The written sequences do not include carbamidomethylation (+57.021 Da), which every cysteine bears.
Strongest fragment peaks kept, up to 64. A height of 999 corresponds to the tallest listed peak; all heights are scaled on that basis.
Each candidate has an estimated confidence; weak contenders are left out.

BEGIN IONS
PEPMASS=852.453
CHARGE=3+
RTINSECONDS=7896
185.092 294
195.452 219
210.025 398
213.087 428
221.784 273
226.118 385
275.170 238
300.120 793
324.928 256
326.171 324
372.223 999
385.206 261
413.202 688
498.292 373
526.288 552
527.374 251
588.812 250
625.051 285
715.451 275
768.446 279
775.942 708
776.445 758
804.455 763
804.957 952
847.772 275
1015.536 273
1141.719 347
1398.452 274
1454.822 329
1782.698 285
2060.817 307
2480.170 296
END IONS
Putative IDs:
- SPDLLMYQGPPDTAEIIKTLPQK | 90%
Theoretical neutral mass: 2554.3353 Da
Intensity explained: 60%
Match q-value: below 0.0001
Source protein: Alpha-ketoglutarate dehydrogenase component 4 (KGD4, P82909)
Taxon: Homo sapiens
Residues whose order the peaks leave open: S1-P2, M6-Q8, P10-L20, Q22-K23
Labelled peaks: y2+ (275.17); y3+ (372.22); y14++ (775.94); y15++ (804.46); y18++ (1015.54); b2+ (185.09); b3+ (300.12); b4+ (413.20); b5+ (526.29); a4+ (385.21); a5+ (498.29); int PDL (326.17); y14++ isotope (776.45); y15++ isotope (804.96)

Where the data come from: The study covers Homo sapiens and Mus musculus. For digestion, trypsin was used. The instrument was Q Exactive.